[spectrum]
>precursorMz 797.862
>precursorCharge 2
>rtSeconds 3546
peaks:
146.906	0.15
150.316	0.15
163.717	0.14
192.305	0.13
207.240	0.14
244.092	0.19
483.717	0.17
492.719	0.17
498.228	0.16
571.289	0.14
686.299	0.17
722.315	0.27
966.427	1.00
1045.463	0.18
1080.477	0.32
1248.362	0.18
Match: LASNENPFGC(+57.02)SEAAK - 60%
Assignments:
ion	m/z
int NE	244.092
y9++	483.717
b5-NH3+	498.228
y7+	722.315
y9+	966.427
y10+	1080.477

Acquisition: Sample origin: Bacillus atrophaeus ATCC 9372. Sample conditions: strain: ATCC 9372; material: spores; extract: SDS-PAGE single band, trypsin digest. The digest was prepared with trypsin. Acquisition was done on Q Exactive HF.